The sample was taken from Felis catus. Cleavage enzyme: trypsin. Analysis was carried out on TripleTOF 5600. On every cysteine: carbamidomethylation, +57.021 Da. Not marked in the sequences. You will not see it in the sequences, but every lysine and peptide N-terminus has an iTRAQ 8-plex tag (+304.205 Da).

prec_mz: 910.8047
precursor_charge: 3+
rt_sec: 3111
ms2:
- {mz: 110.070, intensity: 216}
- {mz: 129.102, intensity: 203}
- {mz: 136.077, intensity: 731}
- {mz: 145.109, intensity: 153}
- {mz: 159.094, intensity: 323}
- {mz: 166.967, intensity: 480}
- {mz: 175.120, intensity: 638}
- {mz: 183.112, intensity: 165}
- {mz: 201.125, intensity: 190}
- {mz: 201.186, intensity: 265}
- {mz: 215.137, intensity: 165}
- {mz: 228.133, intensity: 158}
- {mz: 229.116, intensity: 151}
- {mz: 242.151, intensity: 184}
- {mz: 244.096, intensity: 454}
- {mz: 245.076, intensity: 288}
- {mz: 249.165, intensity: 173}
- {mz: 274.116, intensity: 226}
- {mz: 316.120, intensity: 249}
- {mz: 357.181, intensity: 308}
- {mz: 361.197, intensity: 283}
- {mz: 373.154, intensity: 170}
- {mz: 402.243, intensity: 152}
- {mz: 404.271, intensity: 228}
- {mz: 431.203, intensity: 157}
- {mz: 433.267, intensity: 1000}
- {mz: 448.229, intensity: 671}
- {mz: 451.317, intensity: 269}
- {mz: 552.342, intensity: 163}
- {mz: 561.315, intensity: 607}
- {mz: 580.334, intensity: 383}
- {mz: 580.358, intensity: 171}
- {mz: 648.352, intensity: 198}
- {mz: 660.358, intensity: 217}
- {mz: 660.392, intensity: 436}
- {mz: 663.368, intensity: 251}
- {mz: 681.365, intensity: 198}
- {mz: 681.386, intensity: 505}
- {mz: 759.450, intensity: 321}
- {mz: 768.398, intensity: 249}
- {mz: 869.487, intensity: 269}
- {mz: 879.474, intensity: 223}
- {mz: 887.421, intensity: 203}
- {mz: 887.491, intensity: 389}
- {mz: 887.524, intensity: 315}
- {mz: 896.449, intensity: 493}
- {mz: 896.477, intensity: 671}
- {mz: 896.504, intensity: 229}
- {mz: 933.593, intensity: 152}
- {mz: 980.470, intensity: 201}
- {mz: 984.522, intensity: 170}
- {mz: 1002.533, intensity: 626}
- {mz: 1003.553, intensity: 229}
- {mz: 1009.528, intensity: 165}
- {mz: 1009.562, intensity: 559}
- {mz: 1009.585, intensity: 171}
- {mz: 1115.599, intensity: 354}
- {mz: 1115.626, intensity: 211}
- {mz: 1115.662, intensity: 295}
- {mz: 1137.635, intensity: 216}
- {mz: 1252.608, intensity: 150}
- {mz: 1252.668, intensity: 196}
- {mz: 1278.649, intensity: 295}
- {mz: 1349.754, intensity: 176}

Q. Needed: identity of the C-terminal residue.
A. Arginine, symbol R.

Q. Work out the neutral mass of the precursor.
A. 2729.392 Da, from (m/z − 1.00728) × 3.

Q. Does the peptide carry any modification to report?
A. No, none.

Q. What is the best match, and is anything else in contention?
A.
1. QFTSQLQDEAYLDQVVLSWR (0.99)

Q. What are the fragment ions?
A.
- 136.077: Imm-Y
- 159.094: Imm-W
- 175.120: y(1)
- 183.112: internal-LS-H2O
- 201.125: internal-LS
- 228.133: internal-QV
- 229.116: internal-LD
- 242.151: internal-QL
- 245.076: internal-DE
- 274.116: internal-SW
- 361.197: y(2)
- 431.203: y(3)-NH3
- 433.267: b(1)
- 448.229: y(3)
- 552.342: a(2)
- 561.315: y(4)
- 580.334: b(2)
- 660.392: y(5)
- 663.368: b(3)-H2O
- 681.386: b(3)
- 759.450: y(6)
- 869.487: y(7)-H2O
- 887.524: y(7)
- 896.477: b(5)
- 984.522: y(8)-H2O
- 1002.533: y(8)
- 1009.562: b(6)
- 1115.626: y(9)
- 1137.635: b(7)
- 1252.668: b(8)

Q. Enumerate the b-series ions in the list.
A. b1, b2, b3, b5, b6, b7 and b8.

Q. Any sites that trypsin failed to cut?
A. No.